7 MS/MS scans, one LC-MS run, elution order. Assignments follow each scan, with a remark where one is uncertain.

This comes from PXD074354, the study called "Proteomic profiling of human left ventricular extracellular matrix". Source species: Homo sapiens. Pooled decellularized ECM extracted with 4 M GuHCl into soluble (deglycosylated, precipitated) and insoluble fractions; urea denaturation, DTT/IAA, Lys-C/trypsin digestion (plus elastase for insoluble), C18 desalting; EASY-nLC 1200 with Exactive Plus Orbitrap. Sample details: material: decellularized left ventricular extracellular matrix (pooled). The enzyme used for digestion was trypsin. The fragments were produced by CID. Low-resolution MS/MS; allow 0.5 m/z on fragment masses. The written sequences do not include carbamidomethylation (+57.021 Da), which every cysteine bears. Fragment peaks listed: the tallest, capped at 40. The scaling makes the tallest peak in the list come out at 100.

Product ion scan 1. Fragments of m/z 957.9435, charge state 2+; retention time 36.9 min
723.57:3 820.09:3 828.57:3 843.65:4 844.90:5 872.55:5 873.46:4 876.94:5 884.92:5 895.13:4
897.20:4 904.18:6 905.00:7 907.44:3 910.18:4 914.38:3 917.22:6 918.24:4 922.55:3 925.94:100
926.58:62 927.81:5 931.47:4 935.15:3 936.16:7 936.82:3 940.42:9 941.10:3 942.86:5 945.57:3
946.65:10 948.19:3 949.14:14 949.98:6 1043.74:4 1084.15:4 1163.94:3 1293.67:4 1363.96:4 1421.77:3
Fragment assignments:
- 914.38: y7
- 872.55: b7
- 1293.67: b10
- 1421.77: b11
- 949.14: precursor-H2O++
- 873.46: b7 M+1
Likeliest peptide: ILNEMRDQ[Deamidated]YEKM[Oxidation]AEK 0.60; ILN[Deamidated]EMRDQYEKM[Oxidation]AEK 0.15
Same sequence; the site is what is uncertain.

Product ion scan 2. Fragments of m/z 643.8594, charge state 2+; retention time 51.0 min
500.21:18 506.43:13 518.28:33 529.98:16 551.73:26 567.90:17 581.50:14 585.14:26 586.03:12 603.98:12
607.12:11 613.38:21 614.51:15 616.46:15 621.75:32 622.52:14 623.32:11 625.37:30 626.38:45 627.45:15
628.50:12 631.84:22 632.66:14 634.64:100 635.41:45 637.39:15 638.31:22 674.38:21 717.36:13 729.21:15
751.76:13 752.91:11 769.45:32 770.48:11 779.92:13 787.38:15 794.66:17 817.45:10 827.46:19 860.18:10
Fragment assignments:
- 518.28: y5
- 674.38: y6
- 787.38: y7
- 529.98: y10++
- 613.38: b6
- 769.45: b7
- 500.21: b5 or y5-H2O
- 634.64: precursor-H2O++
Likeliest peptide: VETGILRP[Oxidation]GMVV 0.35; VETGILRPGM[Oxidation]VV 0.20
Same sequence; the site is what is uncertain.

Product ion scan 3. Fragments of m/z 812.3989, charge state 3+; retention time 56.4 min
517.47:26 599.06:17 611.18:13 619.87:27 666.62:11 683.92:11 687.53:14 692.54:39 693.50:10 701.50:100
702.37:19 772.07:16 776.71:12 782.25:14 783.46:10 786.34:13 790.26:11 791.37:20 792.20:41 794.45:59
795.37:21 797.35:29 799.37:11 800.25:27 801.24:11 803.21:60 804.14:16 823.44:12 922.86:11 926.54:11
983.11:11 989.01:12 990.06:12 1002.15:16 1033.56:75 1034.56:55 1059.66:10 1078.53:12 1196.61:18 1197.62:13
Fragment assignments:
- 823.44: y7
- 1033.56: y9
- 517.47: y9++
- 1196.61: y10
- 599.06: y10++
- 794.45: b7
- 619.87: b11++
- 701.50: b12++
- 1002.15: b17++
- 1059.66: b18++
- 692.54: b12-H2O++
- 795.37: b7 M+1
- 1034.56: y9 M+1
- 1197.62: y10 M+1
Likeliest peptide: AQ[Deamidated]QIHSQTSQQYPLYDLDLGK with an M+1 precursor 0.40; AQQ[Deamidated]IHSQTSQQYPLYDLDLGK with an M+1 precursor 0.25

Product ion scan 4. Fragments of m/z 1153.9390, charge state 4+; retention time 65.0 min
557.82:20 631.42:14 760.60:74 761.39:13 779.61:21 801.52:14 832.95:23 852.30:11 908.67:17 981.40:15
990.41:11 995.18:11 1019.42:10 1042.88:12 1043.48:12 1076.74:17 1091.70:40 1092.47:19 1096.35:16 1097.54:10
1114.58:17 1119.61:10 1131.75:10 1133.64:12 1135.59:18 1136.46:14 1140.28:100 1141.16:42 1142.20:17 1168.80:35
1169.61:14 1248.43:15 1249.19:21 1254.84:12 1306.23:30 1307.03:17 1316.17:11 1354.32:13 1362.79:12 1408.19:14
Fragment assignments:
- 1114.58: y10
- 557.82: y10++
- 631.42: y11++
- 801.52: y14++
- 1091.70: y19++
- 1140.28: y20++
- 760.60: y20+++
- 1168.80: y21++
- 832.95: y22+++
- 1306.23: y23++
- 1362.79: y24++
- 990.41: y26+++
- 1019.42: y27+++
- 1076.74: y29+++
- 1119.61: y30+++
- 1316.17: y35+++
- 852.30: b7
- 981.40: b8
- 1096.35: b9
- 779.61: y21+++ or b13++
- 1248.43: y22++ or y33-H2O+++
- 1097.54: b9 M+1
Likeliest peptide: DYLCDGQEDCEDGSDELDCGPPPPCEPNEFPCGN[Deamidated]GHCALK with an M+1 precursor 0.85
Backbone bonds with an ion: 17 of 39 | Protein: Basement membrane-specific heparan sulfate proteoglycan core protein (HSPG2, P98160) | Organism: Homo sapiens

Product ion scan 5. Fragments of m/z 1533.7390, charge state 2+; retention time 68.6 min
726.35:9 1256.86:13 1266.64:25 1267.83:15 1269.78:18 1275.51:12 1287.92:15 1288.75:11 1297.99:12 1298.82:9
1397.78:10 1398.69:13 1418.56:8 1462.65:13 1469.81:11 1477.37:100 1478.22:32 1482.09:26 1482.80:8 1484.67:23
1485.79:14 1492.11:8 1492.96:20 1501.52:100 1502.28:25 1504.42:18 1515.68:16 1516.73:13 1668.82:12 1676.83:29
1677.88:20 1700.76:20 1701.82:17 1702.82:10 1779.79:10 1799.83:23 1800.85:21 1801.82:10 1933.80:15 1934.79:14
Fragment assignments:
- 726.35: y6
- 1266.64: y11
- 1482.80: y13
- 1668.82: y15
- 1933.80: y17
- 1269.78: b11
- 1397.78: b12
- 1484.67: b13
- 1799.83: b16
- 1779.79: y16-NH3
- 1267.83: y11 M+1
- 1485.79: b13 M+1
- 1800.85: b16 M+1
- 1934.79: y17 M+1
Likeliest peptide: VLYDAEISQIHQSVTDTNVILSM[Oxidation]DN[Deamidated]SR with an M+1 precursor 0.90
Backbone bonds with an ion: 7 of 26 | Protein: Keratin, type II cytoskeletal 2 epidermal (KRT2, P35908) | Organism: Homo sapiens

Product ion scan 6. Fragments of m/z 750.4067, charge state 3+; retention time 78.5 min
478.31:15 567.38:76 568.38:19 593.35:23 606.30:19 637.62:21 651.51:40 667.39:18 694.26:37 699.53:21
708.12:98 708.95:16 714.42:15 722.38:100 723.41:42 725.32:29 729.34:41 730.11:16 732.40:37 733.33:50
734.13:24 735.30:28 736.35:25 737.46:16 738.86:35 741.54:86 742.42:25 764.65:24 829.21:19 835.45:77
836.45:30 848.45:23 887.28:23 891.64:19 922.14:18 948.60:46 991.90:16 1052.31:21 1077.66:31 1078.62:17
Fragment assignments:
- 478.31: y4
- 593.35: y5
- 722.38: y6
- 835.45: y7
- 948.60: y8
- 1077.66: y9
- 891.64: y15++
- 991.90: y17++
- 567.38: b6
- 651.51: b12++
- 708.12: b13++
- 764.65: b14++
- 829.21: b15++
- 922.14: b17++
- 1052.31: b19++
- 568.38: b6 M+1
- 723.41: y6 M+1
- 836.45: y7 M+1
- 1078.62: y9 M+1
Likeliest peptide: PGLSLVKENYAELLEDAFLK 0.90
Backbone bonds with an ion: 11 of 19

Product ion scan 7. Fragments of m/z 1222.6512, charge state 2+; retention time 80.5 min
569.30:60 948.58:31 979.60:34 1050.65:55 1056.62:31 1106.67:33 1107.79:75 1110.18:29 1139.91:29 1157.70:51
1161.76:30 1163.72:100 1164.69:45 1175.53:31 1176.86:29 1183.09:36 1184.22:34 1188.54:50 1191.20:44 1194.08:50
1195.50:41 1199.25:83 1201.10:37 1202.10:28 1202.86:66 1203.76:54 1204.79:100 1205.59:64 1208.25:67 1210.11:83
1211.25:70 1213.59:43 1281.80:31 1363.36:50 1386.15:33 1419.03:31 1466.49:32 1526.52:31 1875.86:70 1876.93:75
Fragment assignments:
- 1281.80: y12
- 1875.86: y18
- 569.30: b5
- 979.60: b9
- 1050.65: b10
- 1163.72: b11
- 1106.67: b21++
- 1213.59: precursor-H2O++
- 1164.69: b11 M+1
- 1876.93: y18 M+1
Likeliest peptide: KQNVVPTVLALGSDVDM[Oxidation]DVLTTL 0.60